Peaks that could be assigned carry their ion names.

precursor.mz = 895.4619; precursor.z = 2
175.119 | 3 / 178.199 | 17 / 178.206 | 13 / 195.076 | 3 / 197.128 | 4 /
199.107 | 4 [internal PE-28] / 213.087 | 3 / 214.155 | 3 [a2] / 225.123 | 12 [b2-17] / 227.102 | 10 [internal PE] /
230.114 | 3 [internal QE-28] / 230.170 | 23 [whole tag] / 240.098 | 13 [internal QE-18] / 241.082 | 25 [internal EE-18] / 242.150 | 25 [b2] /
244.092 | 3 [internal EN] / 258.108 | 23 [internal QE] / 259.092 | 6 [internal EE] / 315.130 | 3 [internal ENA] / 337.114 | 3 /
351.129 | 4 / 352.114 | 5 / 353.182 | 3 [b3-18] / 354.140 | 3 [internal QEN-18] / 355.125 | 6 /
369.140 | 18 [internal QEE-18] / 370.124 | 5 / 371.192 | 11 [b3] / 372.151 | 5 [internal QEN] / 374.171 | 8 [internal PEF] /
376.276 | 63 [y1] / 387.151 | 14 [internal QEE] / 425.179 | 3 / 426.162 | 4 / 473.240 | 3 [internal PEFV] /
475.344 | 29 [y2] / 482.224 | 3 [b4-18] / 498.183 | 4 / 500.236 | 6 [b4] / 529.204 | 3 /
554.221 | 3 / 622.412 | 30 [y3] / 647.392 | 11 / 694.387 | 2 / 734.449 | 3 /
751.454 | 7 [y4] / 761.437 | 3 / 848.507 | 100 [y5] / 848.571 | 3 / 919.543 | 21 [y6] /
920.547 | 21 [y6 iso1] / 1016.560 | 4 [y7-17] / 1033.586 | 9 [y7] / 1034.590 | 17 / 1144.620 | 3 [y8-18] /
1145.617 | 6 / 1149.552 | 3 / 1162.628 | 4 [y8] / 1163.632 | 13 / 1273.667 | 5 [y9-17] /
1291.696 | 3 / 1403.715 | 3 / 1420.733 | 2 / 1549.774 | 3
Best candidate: LQEEQENAPEFVK(+229.16), confident, 99%
Formula: C76[13C]4H125N18[15N]O27
Mass error: -0.2 ppm
Share of listed intensity explained: 77%
Cleavages seen: 11 of 12
Protein match: Protein FAM107B (Fam107b, Q3TGF2)
Location: 101-113
Neutral mass: 1788.909 Da

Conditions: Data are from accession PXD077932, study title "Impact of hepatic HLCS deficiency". Sample organism: Mus musculus. The sample: run type: fraction series; material: liver; genotype: Hlcs floxed; time: 24 h fasted; tmt mix: eGFP-injected control and iCre-injected Hlcs liver knockout; fraction: 3. The digest was prepared with trypsin. Instrument: Orbitrap Fusion Lumos (fragmentation by HCD).